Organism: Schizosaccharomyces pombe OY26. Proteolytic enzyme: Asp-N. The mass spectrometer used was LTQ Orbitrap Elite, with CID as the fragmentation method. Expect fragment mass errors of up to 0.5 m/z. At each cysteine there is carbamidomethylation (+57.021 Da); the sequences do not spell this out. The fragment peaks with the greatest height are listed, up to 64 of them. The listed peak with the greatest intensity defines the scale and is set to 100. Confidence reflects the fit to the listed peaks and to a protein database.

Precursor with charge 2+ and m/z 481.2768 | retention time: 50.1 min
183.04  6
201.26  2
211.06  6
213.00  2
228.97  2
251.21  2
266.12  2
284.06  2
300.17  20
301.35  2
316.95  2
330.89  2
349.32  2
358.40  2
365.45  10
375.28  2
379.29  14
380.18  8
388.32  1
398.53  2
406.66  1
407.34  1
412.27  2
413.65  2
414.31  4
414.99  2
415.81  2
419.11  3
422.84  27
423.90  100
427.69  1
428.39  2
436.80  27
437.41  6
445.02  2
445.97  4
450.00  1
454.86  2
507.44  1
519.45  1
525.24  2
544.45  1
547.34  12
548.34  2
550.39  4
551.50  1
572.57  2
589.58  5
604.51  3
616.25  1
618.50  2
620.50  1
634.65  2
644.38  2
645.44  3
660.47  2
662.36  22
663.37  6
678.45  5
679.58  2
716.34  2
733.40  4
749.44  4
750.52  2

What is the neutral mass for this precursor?
By the relation M = (m/z − 1.00728) × 2, M is 960.539 Da.

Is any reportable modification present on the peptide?
No, there is none to report.

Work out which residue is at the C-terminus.
A = alanine.

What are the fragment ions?
y_3 +PLA 300.17; y_5 +LH 550.39; y_6 +K 678.45; y_7 +A 749.44; y_8^2 +P 423.90; b_3 +DPA 284.06; b_4 +K 412.27; b_6 +LH 662.36; b_8^2 +PL 436.80; b_3-H2O 266.12; b_6-H2O 644.38; y_5 isotope 551.50; b_6 isotope 663.37; y_6 isotope 679.58; y_7 isotope 750.52

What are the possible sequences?
DPAKLHPLA, very strong, 99%

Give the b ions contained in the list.
b3, b4, b6 and b8.

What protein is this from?
Mitochondrial import inner membrane translocase subunit tim23 (tim23, Q9USM7), residues 40 to 48.

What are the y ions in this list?
y3, y5, y6, y7 and y8.